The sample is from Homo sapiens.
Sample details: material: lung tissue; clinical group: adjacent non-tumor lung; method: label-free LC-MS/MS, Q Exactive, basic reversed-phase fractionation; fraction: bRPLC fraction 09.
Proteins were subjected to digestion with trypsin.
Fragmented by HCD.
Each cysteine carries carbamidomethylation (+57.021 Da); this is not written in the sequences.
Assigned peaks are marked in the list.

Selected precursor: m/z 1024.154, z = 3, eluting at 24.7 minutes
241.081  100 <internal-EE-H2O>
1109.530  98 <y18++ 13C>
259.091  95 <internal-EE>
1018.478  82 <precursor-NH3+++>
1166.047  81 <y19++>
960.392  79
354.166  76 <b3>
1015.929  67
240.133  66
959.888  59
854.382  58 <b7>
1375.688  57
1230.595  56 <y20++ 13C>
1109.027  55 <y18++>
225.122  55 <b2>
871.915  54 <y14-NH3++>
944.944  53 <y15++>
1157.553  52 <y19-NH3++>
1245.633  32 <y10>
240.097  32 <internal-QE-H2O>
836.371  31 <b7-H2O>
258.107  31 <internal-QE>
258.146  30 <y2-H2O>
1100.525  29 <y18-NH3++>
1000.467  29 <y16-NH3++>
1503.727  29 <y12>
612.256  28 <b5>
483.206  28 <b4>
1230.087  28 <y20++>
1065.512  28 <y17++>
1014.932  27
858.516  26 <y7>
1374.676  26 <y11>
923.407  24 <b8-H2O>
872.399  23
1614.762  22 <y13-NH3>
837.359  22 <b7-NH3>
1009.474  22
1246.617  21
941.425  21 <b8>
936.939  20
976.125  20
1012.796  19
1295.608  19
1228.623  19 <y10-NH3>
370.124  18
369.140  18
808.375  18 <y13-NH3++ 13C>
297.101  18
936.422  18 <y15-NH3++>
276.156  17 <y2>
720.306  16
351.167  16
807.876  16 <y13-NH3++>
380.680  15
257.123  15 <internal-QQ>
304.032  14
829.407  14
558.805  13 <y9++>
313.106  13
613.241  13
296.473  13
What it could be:
1. [-17.0265]-QLEEEKNSLQEQQEEEEEARKNLEK: confident
Molecular formula: C126H204N36O53 | Calculated mass: 3069.4374 Da | Matched intensity: 70% | Backbone bonds with an ion: 14 of 24 | Source protein: Myosin-10 (MYH10, P35580) | Protein positions: 1340-1364 | Organism: Homo sapiens